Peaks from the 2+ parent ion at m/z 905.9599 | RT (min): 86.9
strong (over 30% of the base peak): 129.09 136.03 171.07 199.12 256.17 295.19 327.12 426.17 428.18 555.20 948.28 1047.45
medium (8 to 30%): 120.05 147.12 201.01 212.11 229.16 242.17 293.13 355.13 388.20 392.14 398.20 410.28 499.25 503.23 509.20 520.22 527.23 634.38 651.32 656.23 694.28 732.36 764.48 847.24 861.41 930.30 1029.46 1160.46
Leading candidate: TPGGDVEYEVLKVEYL (almost certain)
PTMs: none; Formula: C83H127N17O28; Calculated mass: 1809.9036 Da; Precursor mass error: +0.9 ppm; Explained intensity: 48%; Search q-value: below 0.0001; Measured neutral mass: 1809.905 Da
Peaks accounted for: 136.03 (Imm-Y), 171.07 (a2), 199.12 (b2), 256.17 (b3), 295.19 (y2), 410.28 (b5-18), 428.18 (b5), 499.25 (a6), 509.20 (b6-18), 527.23 (b6), 634.38 (y5-17), 651.32 (y5), 656.23 (b7), 764.48 (y6), 930.30 (b9-18), 948.28 (b9), 1029.46 (b10-18), 1047.45 (b10), 1160.46 (b11)

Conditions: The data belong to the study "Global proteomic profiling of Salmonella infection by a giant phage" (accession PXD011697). The sample was prepared from Salmonella phage SPN3US. Conditions of this sample: material: cells; medium: M9CA medium with glucose. The digestion used trypsin. Data were collected on Orbitrap Fusion Lumos. Fragment m/z values are accurate only to about 0.5.